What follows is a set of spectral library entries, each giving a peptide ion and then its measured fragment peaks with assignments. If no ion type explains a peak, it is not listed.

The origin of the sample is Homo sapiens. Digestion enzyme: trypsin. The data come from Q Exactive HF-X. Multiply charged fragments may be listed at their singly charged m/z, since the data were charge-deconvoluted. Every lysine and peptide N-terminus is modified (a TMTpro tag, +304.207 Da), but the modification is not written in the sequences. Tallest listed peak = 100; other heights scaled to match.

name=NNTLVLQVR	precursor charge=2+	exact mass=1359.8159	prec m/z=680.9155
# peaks
112.087 : 6.03 immonium R-NH3
158.093 : 17.86 y1-NH3
175.119 : 87.63 y1
257.161 : 9.38 y2-NH3
274.187 : 8.32 y2
305.214 : 24.80 tag ion
341.218 : 5.11 internal VLQ
402.246 : 5.95 y3
419.258 : 8.29 b1
428.251 : 5.92 internal NTLV
515.331 : 11.24 y4
533.302 : 6.99 b2
614.399 : 7.22 y5
634.348 : 25.08 b3
719.438 : 5.04 a4
727.485 : 8.95 y6
729.423 : 11.94 b4-H2O
747.433 : 43.94 b4
828.531 : 10.19 y7
846.501 : 31.72 b5
942.575 : 11.46 y8
959.586 : 11.18 b6
1087.644 : 5.53 b7
1360.827 : 100.00 parent
Conf.: near certain

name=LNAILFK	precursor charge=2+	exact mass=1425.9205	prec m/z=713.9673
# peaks
120.081 : 100.00 immonium F
299.172 : 8.26 internal NAI
305.214 : 35.85 tag ion
390.304 : 17.28 a1
412.256 : 2.91 internal NAIL
418.299 : 29.18 b1
451.320 : 41.26 y1
532.343 : 22.66 b2
575.384 : 10.99 a3
598.390 : 31.67 y2
603.379 : 52.24 b3
688.469 : 10.95 a4
705.456 : 2.71 parent-NH3++
711.474 : 33.72 y3
716.464 : 46.37 b4
824.558 : 13.09 y4
829.547 : 31.02 b5
895.597 : 5.73 y5
976.616 : 12.35 b6
1009.638 : 6.19 y6
1426.932 : 32.41 parent
Conf.: near certain